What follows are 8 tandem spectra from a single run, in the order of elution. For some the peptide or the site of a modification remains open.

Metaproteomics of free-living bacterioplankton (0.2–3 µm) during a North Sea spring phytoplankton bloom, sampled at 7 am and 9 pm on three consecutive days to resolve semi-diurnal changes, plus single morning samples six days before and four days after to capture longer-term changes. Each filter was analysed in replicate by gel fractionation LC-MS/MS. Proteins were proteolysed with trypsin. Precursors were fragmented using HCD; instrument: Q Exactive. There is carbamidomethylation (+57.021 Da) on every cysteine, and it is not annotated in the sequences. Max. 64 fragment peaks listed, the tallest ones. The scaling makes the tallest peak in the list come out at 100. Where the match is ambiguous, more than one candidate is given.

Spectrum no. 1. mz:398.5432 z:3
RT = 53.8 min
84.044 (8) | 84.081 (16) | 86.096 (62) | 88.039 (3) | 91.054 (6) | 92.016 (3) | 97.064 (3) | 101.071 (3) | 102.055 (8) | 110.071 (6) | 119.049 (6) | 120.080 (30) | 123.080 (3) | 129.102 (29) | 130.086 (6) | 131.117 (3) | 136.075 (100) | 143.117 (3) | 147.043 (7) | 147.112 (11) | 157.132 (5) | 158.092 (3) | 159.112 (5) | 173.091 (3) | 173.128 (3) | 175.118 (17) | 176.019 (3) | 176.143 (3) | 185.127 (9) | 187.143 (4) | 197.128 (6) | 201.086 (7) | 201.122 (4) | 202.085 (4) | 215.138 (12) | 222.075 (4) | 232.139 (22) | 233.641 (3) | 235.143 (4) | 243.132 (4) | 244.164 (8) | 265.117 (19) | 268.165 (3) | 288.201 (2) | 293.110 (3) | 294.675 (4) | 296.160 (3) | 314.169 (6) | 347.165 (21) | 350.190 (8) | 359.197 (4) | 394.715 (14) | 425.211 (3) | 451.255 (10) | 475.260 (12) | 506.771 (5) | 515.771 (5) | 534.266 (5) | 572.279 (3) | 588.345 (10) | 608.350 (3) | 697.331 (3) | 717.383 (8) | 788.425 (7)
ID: YELAELKN[Deamidated]GR
Confidence in the match: firm, 99%
Lower-ranked matches: none found
Fragment ions:
* 175.118 = y1
* 232.139 = y2
* 347.165 = y3
* 475.260 = y4
* 588.345 = y5
* 294.675 = y5++
* 717.383 = y6
* 359.197 = y6++
* 788.425 = y7
* 394.715 = y7++
* 451.255 = y8++
* 515.771 = y9++
* 293.110 = b2
* 158.092 = y1-NH3
* 350.190 = y6-H2O++
* 506.771 = y9-H2O++
* 265.117 = a2
* 157.132 = int LA-CO
* 173.091 = int AE-CO
* 185.127 = int LA
* 201.086 = int AE
* 215.138 = int EL-CO
* 243.132 = int EL
* 296.160 = int ELA-H2O
* 314.169 = int ELA
* 84.044 = Imm-E-H2O
* 84.081 = Imm-K-NH3
* 86.096 = Imm-L/I
* 102.055 = Imm-E
* 136.075 = Imm-Y

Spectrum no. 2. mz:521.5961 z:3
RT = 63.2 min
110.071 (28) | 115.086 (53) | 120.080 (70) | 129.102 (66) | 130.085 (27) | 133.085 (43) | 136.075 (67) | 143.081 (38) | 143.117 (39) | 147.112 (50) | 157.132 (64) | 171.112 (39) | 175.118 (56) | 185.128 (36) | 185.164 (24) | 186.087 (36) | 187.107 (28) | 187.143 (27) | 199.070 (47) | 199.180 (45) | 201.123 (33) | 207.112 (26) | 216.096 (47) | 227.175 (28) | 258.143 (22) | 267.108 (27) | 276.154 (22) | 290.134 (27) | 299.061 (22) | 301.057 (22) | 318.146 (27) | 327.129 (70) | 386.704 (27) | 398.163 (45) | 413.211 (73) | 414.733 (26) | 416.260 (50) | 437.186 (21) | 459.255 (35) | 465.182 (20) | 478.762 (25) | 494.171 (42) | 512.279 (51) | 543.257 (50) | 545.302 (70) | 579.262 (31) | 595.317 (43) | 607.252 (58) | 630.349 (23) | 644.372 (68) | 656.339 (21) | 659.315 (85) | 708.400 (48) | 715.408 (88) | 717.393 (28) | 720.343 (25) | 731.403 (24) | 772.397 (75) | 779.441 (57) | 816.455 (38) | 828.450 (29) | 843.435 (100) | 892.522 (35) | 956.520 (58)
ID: AAMM[Dioxidation]GILALM[Oxidation]VHEK
Confidence in the match: tentative, 55%
Lower-ranked matches: AAM[Dioxidation]MGILALM[Oxidation]VHEK (speculative, 30%)
Fragment ions (first sequence):
* 147.112 = y1
* 276.154 = y2
* 413.211 = y3
* 207.112 = y3++
* 512.279 = y4
* 659.315 = y5
* 772.397 = y6
* 386.704 = y6++
* 843.435 = y7
* 956.520 = y8
* 478.762 = y8++
* 143.081 = b2
* 494.171 = b5
* 607.252 = b6
* 720.343 = b7
* 129.102 = y1-H2O
* 130.085 = y1-NH3
* 258.143 = y2-H2O
* 595.317 = y5-CH4SO
* 708.400 = y6-CH4SO
* 779.441 = y7-CH4SO
* 892.522 = y8-CH4SO
* 115.086 = a2
* 579.262 = a6
* 465.182 = int MM[Dioxidation]GI
* 110.071 = Imm-H

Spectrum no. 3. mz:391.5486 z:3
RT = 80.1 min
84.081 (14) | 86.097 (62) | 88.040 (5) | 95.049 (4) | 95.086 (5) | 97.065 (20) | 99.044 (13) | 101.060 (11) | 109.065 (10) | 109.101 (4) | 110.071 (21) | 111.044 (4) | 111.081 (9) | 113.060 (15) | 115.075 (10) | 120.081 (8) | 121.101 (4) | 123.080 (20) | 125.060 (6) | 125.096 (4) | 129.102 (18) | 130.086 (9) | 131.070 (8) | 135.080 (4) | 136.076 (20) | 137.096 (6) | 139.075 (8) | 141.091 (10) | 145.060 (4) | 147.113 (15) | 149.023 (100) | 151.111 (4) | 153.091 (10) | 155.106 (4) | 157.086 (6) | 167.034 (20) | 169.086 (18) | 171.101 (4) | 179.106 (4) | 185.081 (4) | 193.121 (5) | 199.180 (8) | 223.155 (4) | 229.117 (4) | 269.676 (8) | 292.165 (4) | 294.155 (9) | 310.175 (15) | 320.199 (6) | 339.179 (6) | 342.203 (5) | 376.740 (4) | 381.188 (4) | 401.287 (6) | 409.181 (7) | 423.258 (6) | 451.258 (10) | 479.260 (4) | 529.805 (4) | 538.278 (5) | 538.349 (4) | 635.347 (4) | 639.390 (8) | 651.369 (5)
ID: N[Deamidated]GVHIIDLYK
Confidence in the match: good, 95%
Lower-ranked matches: none found
Fragment ions:
* 147.113 = y1
* 310.175 = y2
* 423.258 = y3
* 538.278 = y4
* 651.369 = y5
* 451.258 = y7++
* 409.181 = b4
* 635.347 = b6
* 129.102 = y1-H2O
* 130.086 = y1-NH3
* 292.165 = y2-H2O
* 88.040 = a1
* 145.060 = a2
* 381.188 = a4
* 294.155 = int GVH
* 342.203 = int IID
* 479.260 = int HIID
* 84.081 = Imm-K-NH3
* 86.097 = Imm-L/I
* 110.071 = Imm-H
* 136.076 = Imm-Y

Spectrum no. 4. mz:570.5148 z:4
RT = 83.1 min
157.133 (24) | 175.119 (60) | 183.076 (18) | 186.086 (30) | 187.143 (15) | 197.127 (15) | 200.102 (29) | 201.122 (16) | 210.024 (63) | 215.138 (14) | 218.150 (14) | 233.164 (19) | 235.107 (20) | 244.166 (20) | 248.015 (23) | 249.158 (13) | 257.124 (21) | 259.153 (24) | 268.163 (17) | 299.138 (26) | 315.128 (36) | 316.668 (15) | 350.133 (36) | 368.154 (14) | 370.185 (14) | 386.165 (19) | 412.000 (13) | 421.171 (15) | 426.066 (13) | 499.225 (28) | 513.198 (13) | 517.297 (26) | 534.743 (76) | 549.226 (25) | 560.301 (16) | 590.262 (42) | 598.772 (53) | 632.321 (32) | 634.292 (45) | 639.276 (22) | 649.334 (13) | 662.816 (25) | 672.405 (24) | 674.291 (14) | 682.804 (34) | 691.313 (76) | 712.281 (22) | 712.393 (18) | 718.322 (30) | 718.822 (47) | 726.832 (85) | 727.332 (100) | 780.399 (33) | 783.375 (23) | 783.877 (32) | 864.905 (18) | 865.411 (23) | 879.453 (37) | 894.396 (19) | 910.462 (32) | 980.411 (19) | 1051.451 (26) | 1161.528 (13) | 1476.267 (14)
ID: AQDAYYLANAQASYDDWRR as its M+2 isotope
Confidence in the match: firm, 99%
Lower-ranked matches: none found
Fragment ions:
* 175.119 = y1
* 517.297 = y3
* 259.153 = y3++
* 632.321 = y4
* 316.668 = y4++
* 499.225 = y7++
* 534.743 = y8++
* 598.772 = y9++
* 634.292 = y10++
* 691.313 = y11++
* 726.832 = y12++
* 783.375 = y13++
* 864.905 = y14++
* 200.102 = b2
* 315.128 = b3
* 386.165 = b4
* 549.226 = b5
* 712.281 = b6
* 980.411 = y7-NH3
* 1051.451 = y8-NH3
* 590.262 = y9-NH3++
* 682.804 = y11-NH3++
* 718.322 = y12-NH3++
* 183.076 = b2-NH3
* 368.154 = b4-H2O
* 186.086 = int AN
* 235.107 = int AY
* 257.124 = int ANA
* 350.133 = int DAY
* 513.198 = int DAYY
* 718.822 = y12-NH3++ isotope
* 727.332 = y12++ isotope
* 783.877 = y13++ isotope
* 865.411 = y14++ isotope

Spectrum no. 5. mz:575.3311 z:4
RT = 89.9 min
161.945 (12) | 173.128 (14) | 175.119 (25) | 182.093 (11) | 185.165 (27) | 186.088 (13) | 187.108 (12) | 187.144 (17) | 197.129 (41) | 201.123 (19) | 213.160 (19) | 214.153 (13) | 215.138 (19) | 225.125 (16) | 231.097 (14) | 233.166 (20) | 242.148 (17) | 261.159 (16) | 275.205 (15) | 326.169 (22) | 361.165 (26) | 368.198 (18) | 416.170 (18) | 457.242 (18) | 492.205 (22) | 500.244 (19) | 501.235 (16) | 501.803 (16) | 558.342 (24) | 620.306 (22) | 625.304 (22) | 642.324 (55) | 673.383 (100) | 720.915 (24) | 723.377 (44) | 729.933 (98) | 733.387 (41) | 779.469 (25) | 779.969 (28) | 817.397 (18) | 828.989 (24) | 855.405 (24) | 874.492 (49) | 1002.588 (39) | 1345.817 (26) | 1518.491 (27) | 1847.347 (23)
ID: QLSQANVVITEIKNE[Methyl]TVAAKK
Confidence in the match: fair, 75%
Lower-ranked matches: none found
Fragment ions:
* 275.205 = y2
* 874.492 = y8
* 1002.588 = y9
* 501.803 = y9++
* 558.342 = y10++
* 673.383 = y12++
* 729.933 = y13++
* 779.469 = y14++
* 828.989 = y15++
* 242.148 = b2
* 457.242 = b4
* 642.324 = b6
* 720.915 = y13-H2O++
* 225.125 = b2-NH3
* 625.304 = b6-NH3
* 723.377 = b7-H2O
* 214.153 = a2
* 173.128 = int LS-CO
* 185.165 = int VI-CO
* 186.088 = int AN
* 187.144 = int IT-CO
* 197.129 = int IT-H2O
* 201.123 = int LS
* 213.160 = int VI
* 215.138 = int IT
* 231.097 = int TE
* 779.969 = y14++ isotope

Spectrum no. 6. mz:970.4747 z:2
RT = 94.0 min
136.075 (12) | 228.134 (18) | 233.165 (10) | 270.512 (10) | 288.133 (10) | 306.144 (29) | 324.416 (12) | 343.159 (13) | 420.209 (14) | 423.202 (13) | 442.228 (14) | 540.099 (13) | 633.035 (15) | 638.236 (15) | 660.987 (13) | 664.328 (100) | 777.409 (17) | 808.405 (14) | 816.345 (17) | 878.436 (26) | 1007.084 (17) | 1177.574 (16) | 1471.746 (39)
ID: FGTYPGGGESPIIPFGSEK
Confidence in the match: good, 90%
Lower-ranked matches: none found
Fragment ions:
* 420.209 = y4
* 664.328 = y6
* 777.409 = y7
* 1471.746 = y15
* 306.144 = b3
* 288.133 = b3-H2O
* 136.075 = Imm-Y

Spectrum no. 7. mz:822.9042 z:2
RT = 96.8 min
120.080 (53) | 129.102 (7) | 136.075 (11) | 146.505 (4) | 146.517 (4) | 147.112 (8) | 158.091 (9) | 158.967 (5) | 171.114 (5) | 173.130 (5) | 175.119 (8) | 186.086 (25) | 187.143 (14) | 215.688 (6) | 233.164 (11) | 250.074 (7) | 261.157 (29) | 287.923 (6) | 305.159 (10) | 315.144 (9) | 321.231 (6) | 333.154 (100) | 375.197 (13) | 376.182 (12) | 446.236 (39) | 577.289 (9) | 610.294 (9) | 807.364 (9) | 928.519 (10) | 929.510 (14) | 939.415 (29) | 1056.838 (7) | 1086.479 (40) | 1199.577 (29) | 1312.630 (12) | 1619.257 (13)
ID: NAFILFNSGAYAN[Deamidated]NK
Confidence in the match: fair, 80%
Lower-ranked matches: NAFILFN[Deamidated]SGAYANNK (speculative, 5%); NAFILFNSGAYANN[Deamidated]K (speculative, 5%)
Fragment ions (first sequence):
* 147.112 = y1
* 261.157 = y2
* 376.182 = y3
* 610.294 = y5
* 939.415 = y9
* 1086.479 = y10
* 1199.577 = y11
* 1312.630 = y12
* 186.086 = b2
* 333.154 = b3
* 446.236 = b4
* 129.102 = y1-H2O
* 807.364 = y8-H2O
* 315.144 = b3-H2O
* 158.091 = a2
* 305.159 = a3
* 120.080 = Imm-F
* 136.075 = Imm-Y

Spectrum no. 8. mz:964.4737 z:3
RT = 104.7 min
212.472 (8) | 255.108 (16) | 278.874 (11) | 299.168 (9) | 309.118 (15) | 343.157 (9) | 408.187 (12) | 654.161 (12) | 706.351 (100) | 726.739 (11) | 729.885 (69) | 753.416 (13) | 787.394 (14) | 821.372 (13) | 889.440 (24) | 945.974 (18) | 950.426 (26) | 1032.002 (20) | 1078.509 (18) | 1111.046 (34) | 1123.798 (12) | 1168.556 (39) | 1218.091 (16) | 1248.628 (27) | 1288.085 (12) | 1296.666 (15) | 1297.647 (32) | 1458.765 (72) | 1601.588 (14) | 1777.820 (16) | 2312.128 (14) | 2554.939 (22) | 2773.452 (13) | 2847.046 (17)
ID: LANGTVDGTGDIGFDPLGLKN[Deamidated]DPETFAR
Confidence in the match: fair, 75%
Lower-ranked matches: none found
Fragment ions:
* 950.426 = y8
* 1078.509 = y9
* 1248.628 = y11
* 1458.765 = y13
* 729.885 = y13++
* 787.394 = y14++
* 889.440 = y16++
* 945.974 = y17++
* 1032.002 = y19++
* 1111.046 = y21++
* 1168.556 = y22++
* 1218.091 = y23++
* 299.168 = b3